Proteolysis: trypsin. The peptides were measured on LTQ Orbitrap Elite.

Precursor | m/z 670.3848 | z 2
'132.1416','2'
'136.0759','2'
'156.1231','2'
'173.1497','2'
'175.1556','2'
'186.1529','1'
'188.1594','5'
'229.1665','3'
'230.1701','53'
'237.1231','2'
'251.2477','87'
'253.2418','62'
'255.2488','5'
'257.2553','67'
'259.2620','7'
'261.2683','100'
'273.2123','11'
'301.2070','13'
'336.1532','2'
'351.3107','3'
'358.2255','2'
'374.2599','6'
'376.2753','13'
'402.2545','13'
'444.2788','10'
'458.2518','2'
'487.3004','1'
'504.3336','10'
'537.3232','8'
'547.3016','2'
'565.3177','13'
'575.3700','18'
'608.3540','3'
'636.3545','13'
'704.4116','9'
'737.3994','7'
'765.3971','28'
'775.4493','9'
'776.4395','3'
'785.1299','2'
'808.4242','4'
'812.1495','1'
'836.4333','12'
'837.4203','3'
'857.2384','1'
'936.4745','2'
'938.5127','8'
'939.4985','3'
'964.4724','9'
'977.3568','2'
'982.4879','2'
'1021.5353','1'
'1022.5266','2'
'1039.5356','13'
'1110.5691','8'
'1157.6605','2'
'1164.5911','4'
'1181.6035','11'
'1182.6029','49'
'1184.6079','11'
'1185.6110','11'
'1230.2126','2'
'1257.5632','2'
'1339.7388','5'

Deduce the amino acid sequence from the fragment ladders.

In neutral form, the 2+ precursor at m/z 670.3848 has a mass of 1338.755 Da.

In the y series, reading runs from the C-terminus and begins at water plus a proton (19.018):
y1 376.2753: +357.2575 = K(+229.16)
y2 504.3336: +128.0583 = Q
y3 575.3700: +71.0364 = A
y4 704.4116: +129.0416 = E
y5 775.4493: +71.0377 = A
y6 938.5127: +163.0634 = Y
Subtract the last y ion from the whole peptide (MH+): 401.25 = maybe A + T, after taking off the terminal +229.16; order not shown

b-ion series, N-terminus onward, starting at 1.007 (a proton):
b1 301.2070: +300.1997 = A with the terminal +229.16
b2 402.2545: +101.0475 = T
b3 565.3177: +163.0632 = Y
b4 636.3545: +71.0368 = A
b5 765.3971: +129.0426 = E
b6 836.4333: +71.0362 = A
From the last b ion up to MH+ less water: 485.32 = maybe K(+229.16) + Q; order not shown

This spectrum was matched to (+229.16)-ATYAEAQK(+229.16), which has a computed mass of 1338.755 Da.

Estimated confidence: 99%
Fragment annotation:
imm. Y: 136.0759
whole tag: 230.1701
a1: 273.2123
b1: 301.2070
int TYA: 336.1532
a2: 374.2599
y1: 376.2753
b2: 402.2545
y2: 504.3336
a3: 537.3232
b3-H2O: 547.3016
b3: 565.3177
y3: 575.3700
b4: 636.3545
y4: 704.4116
a5: 737.3994
b5: 765.3971
y5: 775.4493
b6: 836.4333
y6: 938.5127
y7-NH3: 1022.5266